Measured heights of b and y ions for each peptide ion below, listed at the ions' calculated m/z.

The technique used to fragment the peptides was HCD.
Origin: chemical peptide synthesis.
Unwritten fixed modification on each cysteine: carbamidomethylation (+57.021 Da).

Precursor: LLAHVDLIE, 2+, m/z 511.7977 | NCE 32
Peak: 762.451 / 1.000 <b7>
Peak: 148.060 / 0.738 <y1>
Peak: 649.367 / 0.685 <b6>
Peak: 534.340 / 0.131 <b5>
Peak: 875.535 / 0.115 <b8>
Peak: 435.271 / 0.112 <b4>
Peak: 261.145 / 0.110 <y2>
Peak: 325.187 / 0.041 <b6++>
Peak: 227.175 / 0.032 <b2>
Peak: 796.420 / 0.015 <y7>
Peak: 381.729 / 0.007 <b7++>
Peak: 298.213 / 0.004 <b3>
Peak: 909.504 / 0.004 <y8>
Peak: 725.383 / 0.004 <y6>
Peak: 588.324 / 0.003 <y5>

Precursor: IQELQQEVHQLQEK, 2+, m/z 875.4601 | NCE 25
Peak: 782.416 / 1.000 <y6>
Peak: 371.193 / 0.991 <b3>
Peak: 754.889 / 0.977 <y12++>
Peak: 242.150 / 0.692 <b2>
Peak: 1138.585 / 0.667 <y9>
Peak: 1266.644 / 0.535 <y10>
Peak: 881.484 / 0.530 <y7>
Peak: 818.918 / 0.458 <y13++>
Peak: 645.357 / 0.455 <y5>
Peak: 690.367 / 0.451 <y11++>
Peak: 1508.770 / 0.451 <y12>
Peak: 1010.527 / 0.445 <y8>
Peak: 517.298 / 0.435 <y4>
Peak: 1346.706 / 0.373 <b11>
Peak: 404.214 / 0.359 <y3>
Peak: 1379.728 / 0.333 <y11>
Peak: 1105.564 / 0.330 <b9>
Peak: 484.277 / 0.325 <b4>
Peak: 1233.622 / 0.323 <b10>
Peak: 276.155 / 0.310 <y2>
Peak: 802.407 / 0.310 <b13++>
Peak: 1474.765 / 0.255 <b12>
Peak: 968.505 / 0.252 <b8>
Peak: 869.436 / 0.230 <b7>
Peak: 612.335 / 0.219 <b5>
Peak: 147.113 / 0.155 <y1>
Peak: 740.394 / 0.151 <b6>
Peak: 737.886 / 0.144 <b12++>
Peak: 1603.807 / 0.128 <b13>
Peak: 633.826 / 0.093 <y10++>
Peak: 617.315 / 0.054 <b10++>
Peak: 673.857 / 0.040 <b11++>

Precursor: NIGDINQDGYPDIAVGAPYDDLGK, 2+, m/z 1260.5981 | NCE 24
Peak: 1430.716 / 1.000 <y14>
Peak: 807.388 / 0.770 <y7>
Peak: 935.447 / 0.661 <y9>
Peak: 1090.480 / 0.378 <b10>
Peak: 1105.552 / 0.344 <y11>
Peak: 1034.515 / 0.277 <y10>
Peak: 755.368 / 0.216 <b7>
Peak: 1765.828 / 0.207 <y17>
Peak: 1585.749 / 0.180 <b15>
Peak: 1147.035 / 0.166 <y22++>
Peak: 1713.808 / 0.153 <b17>
Peak: 1650.801 / 0.143 <y16>
Peak: 883.418 / 0.134 <y17++>
Peak: 870.395 / 0.119 <b8>
Peak: 400.183 / 0.104 <b4>
Peak: 1486.681 / 0.103 <b14>
Peak: 1415.644 / 0.098 <b13>
Peak: 878.425 / 0.086 <y8>
Peak: 1218.636 / 0.081 <y12>
Peak: 432.245 / 0.067 <y4>
Peak: 513.267 / 0.064 <b5>
Peak: 627.310 / 0.055 <b6>
Peak: 1593.780 / 0.053 <y15>
Peak: 1061.010 / 0.032 <y20++>
Peak: 204.134 / 0.031 <y2>
Peak: 1333.663 / 0.030 <y13>
Peak: 228.134 / 0.027 <b2>
Peak: 547.272 / 0.025 <y5>
Peak: 1302.560 / 0.024 <b12>
Peak: 1203.577 / 0.022 <y23++>
Peak: 317.218 / 0.019 <y3>
Peak: 710.336 / 0.016 <y6>